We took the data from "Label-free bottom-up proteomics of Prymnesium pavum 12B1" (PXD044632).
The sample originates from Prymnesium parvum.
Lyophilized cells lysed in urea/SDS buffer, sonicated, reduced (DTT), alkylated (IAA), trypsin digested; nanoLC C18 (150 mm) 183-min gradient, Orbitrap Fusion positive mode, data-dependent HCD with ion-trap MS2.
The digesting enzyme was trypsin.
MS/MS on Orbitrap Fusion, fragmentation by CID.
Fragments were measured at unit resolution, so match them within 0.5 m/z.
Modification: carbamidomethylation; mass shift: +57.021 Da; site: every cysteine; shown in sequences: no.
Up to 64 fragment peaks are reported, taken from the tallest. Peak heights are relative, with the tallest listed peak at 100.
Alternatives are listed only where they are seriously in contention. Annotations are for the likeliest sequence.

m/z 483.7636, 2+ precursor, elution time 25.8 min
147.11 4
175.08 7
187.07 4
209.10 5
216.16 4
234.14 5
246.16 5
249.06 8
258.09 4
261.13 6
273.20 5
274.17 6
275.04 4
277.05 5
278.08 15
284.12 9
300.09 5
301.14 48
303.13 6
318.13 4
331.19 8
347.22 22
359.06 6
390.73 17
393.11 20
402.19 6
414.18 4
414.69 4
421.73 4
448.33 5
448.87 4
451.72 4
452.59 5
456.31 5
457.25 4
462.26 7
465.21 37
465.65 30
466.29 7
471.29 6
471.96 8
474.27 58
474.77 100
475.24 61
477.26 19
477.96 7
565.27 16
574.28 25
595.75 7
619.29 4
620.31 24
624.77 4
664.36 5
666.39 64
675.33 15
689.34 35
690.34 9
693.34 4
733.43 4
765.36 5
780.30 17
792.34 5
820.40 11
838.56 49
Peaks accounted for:
147.11: y1 +K
234.14: y2 +S
347.22: y3 +L
462.26: y4 +D
675.33: y6 +NV
838.56: y7 +Y
620.31: b5
733.43: b6 +L
820.40: b7 +S
216.16: y2-H2O
274.17: b2-H2O
477.26: a4
474.77: precursor-H2O++
Candidate: KYNVDLSK [0.99]
Modified residues: none
Chemical formula: C43H71N11O14
Theoretical neutral mass: 965.5182 Da
Matched intensity: 29%
Measured neutral mass: 965.513 Da
Order not fixed by the main ion series: N3-V4